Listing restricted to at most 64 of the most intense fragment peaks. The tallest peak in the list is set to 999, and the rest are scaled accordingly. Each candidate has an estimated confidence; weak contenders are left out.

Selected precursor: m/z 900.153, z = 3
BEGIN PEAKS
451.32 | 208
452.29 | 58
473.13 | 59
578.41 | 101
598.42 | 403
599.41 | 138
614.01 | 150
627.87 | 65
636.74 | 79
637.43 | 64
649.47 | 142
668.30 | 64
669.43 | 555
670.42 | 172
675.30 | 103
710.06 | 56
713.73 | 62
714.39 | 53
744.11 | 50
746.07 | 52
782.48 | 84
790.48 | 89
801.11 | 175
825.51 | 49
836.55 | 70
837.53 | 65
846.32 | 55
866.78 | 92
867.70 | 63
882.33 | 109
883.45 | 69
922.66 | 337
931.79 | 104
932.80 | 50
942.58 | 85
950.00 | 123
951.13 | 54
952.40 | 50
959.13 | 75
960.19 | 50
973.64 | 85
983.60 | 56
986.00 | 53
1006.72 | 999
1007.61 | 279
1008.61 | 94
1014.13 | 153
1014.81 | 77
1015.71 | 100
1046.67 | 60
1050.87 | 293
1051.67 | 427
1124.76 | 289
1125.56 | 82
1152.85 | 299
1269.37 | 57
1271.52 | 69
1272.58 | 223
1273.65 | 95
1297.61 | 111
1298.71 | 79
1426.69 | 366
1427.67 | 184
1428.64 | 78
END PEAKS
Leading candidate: [TMTpro]-WQYLLM[Oxidation]AAEPYETIAFK[TMTpro] (99%)
Formula: C116[13C]14H194N22[15N]4O33S
Monoisotopic mass: 2697.4373 Da
Matched intensity: 54%
Cleavages seen: 8 of 16
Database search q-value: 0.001
Protein: Splicing factor 3A subunit 2 (SF3A2, Q15428)
Taxon: Homo sapiens
Measured neutral mass: 2697.437 Da
Fragment assignments:
BEGIN PEAKS
451.32 | 208 <y1>
452.29 | 58 <y1 13C>
473.13 | 59 <unknown>
578.41 | 101 <b6++>
598.42 | 403 <y2>
599.41 | 138 <y2 13C>
614.01 | 150 <b7++>
627.87 | 65 <y8-H2O++>
636.74 | 79 <unknown>
637.43 | 64 <unknown>
649.47 | 142 <b8++>
668.30 | 64 <unknown>
669.43 | 555 <y3>
670.42 | 172 <y3 13C>
675.30 | 103 <unknown>
710.06 | 56 <unknown>
713.73 | 62 <unknown>
714.39 | 53 <unknown>
744.11 | 50 <unknown>
746.07 | 52 <unknown>
782.48 | 84 <y4>
790.48 | 89 <unknown>
801.11 | 175 <unknown>
825.51 | 49 <unknown>
836.55 | 70 <unknown>
837.53 | 65 <unknown>
846.32 | 55 <unknown>
866.78 | 92 <unknown>
867.70 | 63 <unknown>
882.33 | 109 <unknown>
883.45 | 69 <unknown>
922.66 | 337 <unknown>
931.79 | 104 <unknown>
932.80 | 50 <unknown>
942.58 | 85 <unknown>
950.00 | 123 <b13-H2O++ or y14-H2O++>
951.13 | 54 <unknown>
952.40 | 50 <unknown>
959.13 | 75 <unknown>
960.19 | 50 <unknown>
973.64 | 85 <unknown>
983.60 | 56 <unknown>
986.00 | 53 <unknown>
1006.72 | 999 <b14-H2O++>
1007.61 | 279 <unknown>
1008.61 | 94 <unknown>
1014.13 | 153 <unknown>
1014.81 | 77 <unknown>
1015.71 | 100 <b14++>
1046.67 | 60 <unknown>
1050.87 | 293 <b15++>
1051.67 | 427 <unknown>
1124.76 | 289 <b16++>
1125.56 | 82 <unknown>
1152.85 | 299 <unknown>
1269.37 | 57 <unknown>
1271.52 | 69 <unknown>
1272.58 | 223 <y8>
1273.65 | 95 <y8 13C>
1297.61 | 111 <b8>
1298.71 | 79 <b8 13C>
1426.69 | 366 <b9>
1427.67 | 184 <b9 13C>
1428.64 | 78 <unknown>
END PEAKS

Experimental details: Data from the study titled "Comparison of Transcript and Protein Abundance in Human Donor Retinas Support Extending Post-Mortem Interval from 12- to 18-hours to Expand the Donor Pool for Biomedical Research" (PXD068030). Source organism: Homo sapiens. Digest: trypsin. Acquired on Orbitrap Eclipse with CID. Fragments were measured at unit resolution, so match them within 0.5 m/z.